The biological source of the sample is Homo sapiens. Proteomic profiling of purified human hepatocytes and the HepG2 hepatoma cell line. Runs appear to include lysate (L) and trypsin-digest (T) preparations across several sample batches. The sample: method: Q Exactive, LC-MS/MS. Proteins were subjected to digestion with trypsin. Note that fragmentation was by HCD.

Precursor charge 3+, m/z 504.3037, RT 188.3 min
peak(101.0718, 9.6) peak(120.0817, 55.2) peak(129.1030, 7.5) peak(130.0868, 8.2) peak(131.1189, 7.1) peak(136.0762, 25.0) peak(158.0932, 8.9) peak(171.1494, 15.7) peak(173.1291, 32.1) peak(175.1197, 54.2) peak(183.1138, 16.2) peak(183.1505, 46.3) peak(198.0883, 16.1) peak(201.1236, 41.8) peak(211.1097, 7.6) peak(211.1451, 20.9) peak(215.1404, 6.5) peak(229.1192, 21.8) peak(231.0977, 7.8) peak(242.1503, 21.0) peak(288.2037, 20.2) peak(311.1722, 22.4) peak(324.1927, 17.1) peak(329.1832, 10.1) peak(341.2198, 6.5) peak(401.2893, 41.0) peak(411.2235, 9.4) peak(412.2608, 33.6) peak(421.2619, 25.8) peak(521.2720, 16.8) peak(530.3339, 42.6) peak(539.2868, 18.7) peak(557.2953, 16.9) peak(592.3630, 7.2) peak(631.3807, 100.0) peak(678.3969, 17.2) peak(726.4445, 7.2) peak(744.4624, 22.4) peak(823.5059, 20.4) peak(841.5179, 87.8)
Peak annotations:
m/z 175.1197: y1
m/z 288.2037: y2
m/z 401.2893: y3
m/z 530.3339: y4
m/z 631.3807: y5
m/z 744.4624: y6
m/z 841.5179: y7
m/z 421.2619: y7++
m/z 229.1192: b2
m/z 557.2953: b5
m/z 158.0932: y1-NH3
m/z 823.5059: y7-H2O
m/z 412.2608: y7-H2O++
m/z 211.1097: b2-H2O
m/z 324.1927: b3-H2O
m/z 539.2868: b5-H2O
m/z 201.1236: a2
m/z 183.1505: int. LP-CO
m/z 211.1451: int. LP
m/z 215.1404: int. LT
m/z 231.0977: int. TE
m/z 242.1503: int. LQ
m/z 311.1722: int. LQS-H2O
m/z 329.1832: int. LQS
m/z 341.2198: int. VLQ
m/z 101.0718: immonium Q
Assignment: EVLQSLPLTEIIR [0.99]
Mods: none | Share of listed intensity explained: 75% | Cleavages seen: 9 of 12 | Source protein: Signal transducer and activator of transcription 2 (STAT2, P52630) | Position in protein: 634-646 | Protein's organism: Homo sapiens | Measured neutral mass: 1509.889 Da | Residues the ladder does not order: E1-V2, L3-S5